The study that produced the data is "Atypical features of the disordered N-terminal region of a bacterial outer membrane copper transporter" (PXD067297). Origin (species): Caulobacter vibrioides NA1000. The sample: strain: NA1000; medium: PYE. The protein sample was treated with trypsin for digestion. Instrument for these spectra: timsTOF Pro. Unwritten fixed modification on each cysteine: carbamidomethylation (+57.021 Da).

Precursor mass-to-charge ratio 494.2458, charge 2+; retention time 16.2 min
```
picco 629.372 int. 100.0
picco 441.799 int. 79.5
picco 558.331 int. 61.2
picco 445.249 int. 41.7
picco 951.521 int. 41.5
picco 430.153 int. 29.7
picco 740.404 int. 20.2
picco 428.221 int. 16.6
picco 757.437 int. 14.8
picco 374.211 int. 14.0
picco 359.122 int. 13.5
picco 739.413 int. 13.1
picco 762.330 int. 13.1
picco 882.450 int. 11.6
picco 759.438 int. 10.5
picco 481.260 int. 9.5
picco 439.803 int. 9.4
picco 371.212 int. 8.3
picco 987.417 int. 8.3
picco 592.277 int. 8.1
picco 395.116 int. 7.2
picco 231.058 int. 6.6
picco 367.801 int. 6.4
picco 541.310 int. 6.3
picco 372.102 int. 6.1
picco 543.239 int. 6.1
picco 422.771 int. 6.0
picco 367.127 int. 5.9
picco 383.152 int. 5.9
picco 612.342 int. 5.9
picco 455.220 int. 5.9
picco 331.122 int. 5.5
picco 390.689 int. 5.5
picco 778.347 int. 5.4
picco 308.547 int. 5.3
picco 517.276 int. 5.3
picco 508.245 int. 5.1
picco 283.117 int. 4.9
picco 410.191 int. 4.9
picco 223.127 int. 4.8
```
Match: DDQALAQAR
Assignment confidence: 0.99
Formula: C39H66N14O16 | Monoisotopic mass: 986.4781 Da | Precursor mass error: -1.1 ppm | Intensity explained: 54% | Bonds covered: 5 of 8 | From protein: DNA polymerase III, chi subunit (CCNA_01764, A0A0H3C8Z4) | Species: Caulobacter vibrioides | Residues whose order the peaks leave open: Q7-R9
Assigned peaks:
```
picco 629.372 int. 100.0 y6
picco 441.799 int. 79.5 n/a
picco 558.331 int. 61.2 y5
picco 445.249 int. 41.7 y4
picco 951.521 int. 41.5 n/a
picco 430.153 int. 29.7 b4
picco 740.404 int. 20.2 y7-NH3
picco 428.221 int. 16.6 y4-NH3
picco 757.437 int. 14.8 y7
picco 374.211 int. 14.0 y3
picco 359.122 int. 13.5 b3
picco 739.413 int. 13.1 n/a
picco 762.330 int. 13.1 n/a
picco 882.450 int. 11.6 n/a
picco 759.438 int. 10.5 n/a
picco 481.260 int. 9.5 n/a
picco 439.803 int. 9.4 n/a
picco 371.212 int. 8.3 n/a
picco 987.417 int. 8.3 n/a
picco 592.277 int. 8.1 n/a
picco 395.116 int. 7.2 n/a
picco 231.058 int. 6.6 b2
picco 367.801 int. 6.4 n/a
picco 541.310 int. 6.3 y5-NH3
picco 372.102 int. 6.1 n/a
picco 543.239 int. 6.1 b5
picco 422.771 int. 6.0 n/a
picco 367.127 int. 5.9 n/a
picco 383.152 int. 5.9 n/a
picco 612.342 int. 5.9 y6-NH3
picco 455.220 int. 5.9 n/a
picco 331.122 int. 5.5 a3
picco 390.689 int. 5.5 n/a
picco 778.347 int. 5.4 n/a
picco 308.547 int. 5.3 n/a
picco 517.276 int. 5.3 n/a
picco 508.245 int. 5.1 n/a
picco 283.117 int. 4.9 n/a
picco 410.191 int. 4.9 n/a
picco 223.127 int. 4.8 y4++
```